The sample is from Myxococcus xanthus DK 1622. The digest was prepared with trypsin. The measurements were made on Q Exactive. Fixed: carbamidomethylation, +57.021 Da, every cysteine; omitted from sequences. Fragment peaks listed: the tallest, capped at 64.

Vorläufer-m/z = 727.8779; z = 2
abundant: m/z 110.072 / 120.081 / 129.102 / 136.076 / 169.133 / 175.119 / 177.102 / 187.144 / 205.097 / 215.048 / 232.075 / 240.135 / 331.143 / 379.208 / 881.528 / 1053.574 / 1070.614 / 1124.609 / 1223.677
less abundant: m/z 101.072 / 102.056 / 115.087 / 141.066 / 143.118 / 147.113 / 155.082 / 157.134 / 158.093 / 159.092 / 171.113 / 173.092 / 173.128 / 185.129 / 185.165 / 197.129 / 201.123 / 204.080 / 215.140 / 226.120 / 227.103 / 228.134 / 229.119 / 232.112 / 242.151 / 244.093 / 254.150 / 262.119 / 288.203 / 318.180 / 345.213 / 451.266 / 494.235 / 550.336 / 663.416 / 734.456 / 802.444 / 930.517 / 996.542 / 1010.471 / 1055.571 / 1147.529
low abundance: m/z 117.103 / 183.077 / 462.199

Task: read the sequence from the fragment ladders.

The neutral mass of the precursor (m/z 727.8779, 2+) is 1453.741 Da.

Reading the y ions from the C-terminus, with water plus a proton (19.018) as the start:
y1 175.119: +156.101 = R
y2 288.203: +113.084 = L/I
y3 451.266: +163.063 = Y
y4 550.336: +99.070 = V
y5 663.416: +113.080 = L/I
y6 734.456: +71.040 = A
y7 881.528: +147.072 = F
y8 996.542: +115.014 = D
y9 1053.574: +57.032 = G
y10 1124.609: +71.035 = A
y11 1223.677: +99.068 = V
Gap between the last y ion and the whole peptide (MH+): 231.07 = possibly A + C(+57.02) (order not shown)

Start at 1.007 (a proton) and follow the b series from the N-terminus:
b2 232.075: +231.068 = possibly A + C(+57.02) (order not shown)
b3 331.143: +99.068 = V

Putting the steps together: (231.068 Da)VAGDFALVYLR. This is not a full sequence. I and L are not distinguished.

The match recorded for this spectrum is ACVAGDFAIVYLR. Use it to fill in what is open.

AC[Carbamidomethyl] weighs 231.068, for the gap of 231.068.
Whole peptide: calculated 1453.739 Da, measured 1453.741.

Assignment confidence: almost certain
Interpreted peaks: imm(F) (120.081); imm(Y) (136.076); int VA-CO (143.118); int AI-CO (157.134); y1-NH3 (158.093); int VA (171.113); y1 (175.119); int AI (185.129); a2 (204.080); int VAG (228.134); b2 (232.075); int AGD (244.093); y2 (288.203); b3 (331.143); y3 (451.266); y4 (550.336); y5 (663.416); y6 (734.456); y7 (881.528); y8 (996.542); y9 (1053.574); y10 (1124.609); y11 (1223.677)
Further peaks fit a co-eluting peptide: GFGFIVQDGGGEDVFVHHSAINMDGFR, 4+, precursor 727.84. Ions: b2 (205.097); b3 (262.119); y3 (379.208); y4 (494.235); y9 (1010.471); y10 (1147.529)